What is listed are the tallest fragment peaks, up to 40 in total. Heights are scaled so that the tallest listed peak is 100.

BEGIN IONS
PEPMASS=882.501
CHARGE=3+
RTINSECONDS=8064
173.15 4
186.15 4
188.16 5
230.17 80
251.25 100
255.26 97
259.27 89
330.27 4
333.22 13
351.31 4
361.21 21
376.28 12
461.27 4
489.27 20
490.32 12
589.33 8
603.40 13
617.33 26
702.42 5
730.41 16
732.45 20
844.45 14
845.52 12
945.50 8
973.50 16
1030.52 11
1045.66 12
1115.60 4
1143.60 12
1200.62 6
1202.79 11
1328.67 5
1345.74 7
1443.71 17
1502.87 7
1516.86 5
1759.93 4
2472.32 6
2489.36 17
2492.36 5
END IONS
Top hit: [TMT6plex]-MQQLNEGLGQDK[TMT6plex]IELNK[TMT6plex], 99%
Mods: a TMT 6/10/11-plex tag on the N-terminus, a TMT 6/10/11-plex tag on K12 and a TMT 6/10/11-plex tag on K17; Formula: C106[13C]12H200N27[15N]3O35S; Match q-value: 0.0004
Peak assignments:
cleaved tag 230.17
a1+ 333.22
b1+ 361.21
y1+ 376.28
a2+ 461.27
b2+ 489.27
y2+ 490.32
a3+ 589.33
y3+ 603.40
b3+ 617.33
a4+ 702.42
b4+ 730.41
y4+ 732.45
b5+ 844.45
y5+ 845.52
a6+ 945.50
b6+ 973.50
b7+ 1030.52
b8+ 1143.60
b9+ 1200.62
y6+ 1202.79
b10+ 1328.67
b11+ 1443.71

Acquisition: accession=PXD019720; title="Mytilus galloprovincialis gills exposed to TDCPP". Species: Mytilus galloprovincialis. The sample: run type: fraction series; material: gills; mixed conditions: control, solvent control (acetone) and TDCPP 10 µg/L at 7 and 28 days; extract: high pH reversed-phase peptide fraction; fraction: fraction 5. The protease here was trypsin. The peptides were measured on LTQ Orbitrap Elite.